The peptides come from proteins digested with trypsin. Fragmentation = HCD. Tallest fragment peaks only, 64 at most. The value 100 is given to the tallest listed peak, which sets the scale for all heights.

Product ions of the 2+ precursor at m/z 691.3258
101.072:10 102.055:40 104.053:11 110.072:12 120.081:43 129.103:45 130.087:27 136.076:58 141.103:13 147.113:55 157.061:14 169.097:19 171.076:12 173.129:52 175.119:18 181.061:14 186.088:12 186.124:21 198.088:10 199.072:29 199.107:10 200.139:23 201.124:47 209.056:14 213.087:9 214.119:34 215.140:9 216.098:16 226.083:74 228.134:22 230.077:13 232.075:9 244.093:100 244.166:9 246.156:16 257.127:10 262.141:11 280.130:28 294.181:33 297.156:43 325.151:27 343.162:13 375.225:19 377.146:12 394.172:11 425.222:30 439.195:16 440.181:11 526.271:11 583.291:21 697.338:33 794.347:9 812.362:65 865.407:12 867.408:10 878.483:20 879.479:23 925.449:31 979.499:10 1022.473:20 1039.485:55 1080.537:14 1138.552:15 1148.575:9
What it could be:
- ENVNLDNGTMFK (near certain)
Modifications: none
Chemical formula: C58H92N16O21S
Calculated mass: 1380.6344 Da
Error: +1.9 ppm
Intensity explained: 59%
Backbone bonds with an ion: 10 of 11
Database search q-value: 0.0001
Observed mass: 1380.637 Da
Stretches of unproven order: E1-N2
Peaks accounted for:
101.072 10 ?
102.055 40 a(1)
104.053 11 M immonium
110.072 12 ?
120.081 43 F immonium
129.103 45 y(1)-H2O
130.087 27 y(1)-NH3
136.076 58 ?
141.103 13 ?
147.113 55 y(1)
157.061 14 ?
169.097 19 ?
171.076 12 ?
173.129 52 ?
175.119 18 ?
181.061 14 ?
186.088 12 ?
186.124 21 internal NV-CO
198.088 10 ?
199.072 29 ?
199.107 10 ?
200.139 23 internal NL-CO
201.124 47 ?
209.056 14 ?
213.087 9 ?
214.119 34 internal NV
215.140 9 ?
216.098 16 a(2)
226.083 74 b(2)-H2O
228.134 22 internal NL
230.077 13 internal DN
232.075 9 ?
244.093 100 b(2)
244.166 9 ?
246.156 16 ?
257.127 10 ?
262.141 11 ?
280.130 28 ?
294.181 33 y(2)
297.156 43 ?
325.151 27 b(3)-H2O
343.162 13 b(3)
375.225 19 ?
377.146 12 ?
394.172 11 ?
425.222 30 y(3)
439.195 16 b(4)-H2O
440.181 11 b(4)-NH3
526.271 11 y(4)
583.291 21 y(5)
697.338 33 y(6)
794.347 9 y(7)-H2O
812.362 65 y(7)
865.407 12 ?
867.408 10 ?
878.483 20 ?
879.479 23 ?
925.449 31 y(8)
979.499 10 ?
1022.473 20 y(9)-NH3
1039.485 55 y(9)
1080.537 14 ?
1138.552 15 y(10)
1148.575 9 ?